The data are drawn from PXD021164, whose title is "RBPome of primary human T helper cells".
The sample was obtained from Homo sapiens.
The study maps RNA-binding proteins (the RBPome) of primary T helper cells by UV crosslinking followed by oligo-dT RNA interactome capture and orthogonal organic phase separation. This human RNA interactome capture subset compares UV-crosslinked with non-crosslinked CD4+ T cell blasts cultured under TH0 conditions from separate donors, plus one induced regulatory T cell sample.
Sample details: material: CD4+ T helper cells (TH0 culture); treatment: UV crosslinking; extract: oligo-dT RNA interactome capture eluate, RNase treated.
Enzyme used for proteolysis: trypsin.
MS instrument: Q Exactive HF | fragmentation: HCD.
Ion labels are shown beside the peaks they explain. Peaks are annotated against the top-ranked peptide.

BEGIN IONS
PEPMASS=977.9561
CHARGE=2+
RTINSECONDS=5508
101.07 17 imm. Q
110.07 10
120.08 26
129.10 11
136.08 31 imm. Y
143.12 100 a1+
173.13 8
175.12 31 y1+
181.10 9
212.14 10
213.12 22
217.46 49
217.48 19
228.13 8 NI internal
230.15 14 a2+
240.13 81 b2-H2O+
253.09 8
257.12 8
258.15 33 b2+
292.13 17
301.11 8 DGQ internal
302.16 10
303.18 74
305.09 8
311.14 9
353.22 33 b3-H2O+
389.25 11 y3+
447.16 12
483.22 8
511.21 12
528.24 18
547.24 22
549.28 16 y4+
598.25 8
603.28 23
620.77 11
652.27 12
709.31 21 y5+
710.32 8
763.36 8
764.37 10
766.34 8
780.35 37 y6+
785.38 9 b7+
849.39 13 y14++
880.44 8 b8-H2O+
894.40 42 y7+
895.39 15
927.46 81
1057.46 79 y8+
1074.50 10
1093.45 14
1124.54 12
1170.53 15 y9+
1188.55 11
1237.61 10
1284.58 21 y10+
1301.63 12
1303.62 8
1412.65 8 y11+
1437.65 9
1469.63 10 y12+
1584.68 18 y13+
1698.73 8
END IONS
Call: (+57.02)-LSLDGQNIYNAC(+57.02)C(+57.02)TLR [moderate]
Precursor neutral mass: 1953.898 Da